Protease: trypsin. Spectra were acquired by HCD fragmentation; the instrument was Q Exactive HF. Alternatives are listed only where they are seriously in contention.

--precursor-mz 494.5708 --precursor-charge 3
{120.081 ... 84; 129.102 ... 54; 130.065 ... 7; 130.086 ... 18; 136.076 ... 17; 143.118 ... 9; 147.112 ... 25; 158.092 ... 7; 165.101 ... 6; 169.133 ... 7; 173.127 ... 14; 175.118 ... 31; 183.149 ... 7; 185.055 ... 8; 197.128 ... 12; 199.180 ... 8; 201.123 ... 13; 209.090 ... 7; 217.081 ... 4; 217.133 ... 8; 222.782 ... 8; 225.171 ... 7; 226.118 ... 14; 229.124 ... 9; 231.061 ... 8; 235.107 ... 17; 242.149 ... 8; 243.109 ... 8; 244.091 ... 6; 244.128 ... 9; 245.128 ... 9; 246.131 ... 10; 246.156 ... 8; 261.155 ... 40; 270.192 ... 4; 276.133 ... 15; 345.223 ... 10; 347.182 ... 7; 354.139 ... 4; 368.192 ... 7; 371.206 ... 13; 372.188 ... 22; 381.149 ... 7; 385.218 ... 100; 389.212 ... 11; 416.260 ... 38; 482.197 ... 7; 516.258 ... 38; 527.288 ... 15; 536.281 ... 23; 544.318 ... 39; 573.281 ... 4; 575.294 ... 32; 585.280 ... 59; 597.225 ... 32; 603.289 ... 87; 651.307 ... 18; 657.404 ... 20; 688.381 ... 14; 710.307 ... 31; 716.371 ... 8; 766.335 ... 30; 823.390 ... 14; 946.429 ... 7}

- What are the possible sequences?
    RIDMSLDDFQNK (near certain)

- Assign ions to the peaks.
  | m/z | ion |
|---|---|
| 120.081 | Imm-F |
| 129.102 | y1-H2O+ |
| 130.086 | y1-NH3+ |
| 147.112 | y1+ |
| 173.127 | int(SL-CO) |
| 201.123 | int(SL) |
| 231.061 | int(DD) |
| 243.109 | int(QN) |
| 244.128 | y2-NH3+ |
| 261.155 | y2+ |
| 270.192 | b2+ |
| 276.133 | int(FQ) |
| 368.192 | b3-NH3+ |
| 371.206 | y3-H2O+ |
| 372.188 | y3-NH3+ |
| 385.218 | b3+ |
| 389.212 | y3+ |
| 516.258 | b4+ |
| 536.281 | y4+ |
| 575.294 | a5+ |
| 585.280 | b5-H2O+ |
| 603.289 | b5+ |
| 651.307 | y5+ |
| 688.381 | a6+ |
| 716.371 | b6+ |
| 766.335 | y6+ |
| 946.429 | b8+ |
Probably mixed in: TDHQDILLQAVAR/3 at m/z 493.93, with y1+ 175.118, b2+ 217.081, y2+ 246.156, y3+ 345.223, b3+ 354.139, y4+ 416.260, b4+ 482.197, y5+ 544.318, b5+ 597.225, y6+ 657.404, b6+ 710.307, b7+ 823.390